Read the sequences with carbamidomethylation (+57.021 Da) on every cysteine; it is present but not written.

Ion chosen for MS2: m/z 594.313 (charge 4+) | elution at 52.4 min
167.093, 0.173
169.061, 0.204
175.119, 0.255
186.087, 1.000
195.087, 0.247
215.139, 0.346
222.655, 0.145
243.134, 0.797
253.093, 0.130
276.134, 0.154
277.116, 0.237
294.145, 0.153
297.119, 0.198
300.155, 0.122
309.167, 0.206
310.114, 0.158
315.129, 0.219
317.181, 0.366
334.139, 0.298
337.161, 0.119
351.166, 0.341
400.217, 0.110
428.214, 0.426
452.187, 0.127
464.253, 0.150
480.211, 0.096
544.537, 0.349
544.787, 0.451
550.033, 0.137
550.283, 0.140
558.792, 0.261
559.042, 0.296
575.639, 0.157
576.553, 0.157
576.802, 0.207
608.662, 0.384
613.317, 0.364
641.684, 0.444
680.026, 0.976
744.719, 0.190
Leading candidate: AAGHDVVLTREPGGSPGAEEIRR
Conf.: 0.90
Modified residues: none
Monoisotopic mass: 2373.2149 Da
Backbone bonds with an ion: 11 of 22
Protein match: Thymidylate kinase (tmk, Q5LPV9)
Residues: 31-53
Organism: Ruegeria pomeroyi
Ion assignments:
* 680.026 = y19+++
* 544.787 = y20++++ M+1
* 641.684 = y18+++
* 608.662 = y17+++
* 613.317 = y12++
* 544.537 = y20++++
* 559.042 = y21++++ M+1
* 558.792 = y21++++
* 175.119 = y1
* 576.802 = y22++++ M+1
* 309.167 = a4
* 744.719 = y21+++
* 310.114 = GHD internal
* 576.553 = y22++++
* 575.639 = y16+++
* 276.134 = b6++
* 464.253 = y8++
* 222.655 = y3++
* 452.187 = b5
* 337.161 = b4

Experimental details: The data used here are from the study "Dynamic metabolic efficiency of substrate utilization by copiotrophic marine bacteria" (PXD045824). Organisms in this study: Alteromonas macleodii and Ruegeria pomeroyi DSS-3. Peptides were produced with trypsin as the protease. Acquisition instrument: Orbitrap Fusion.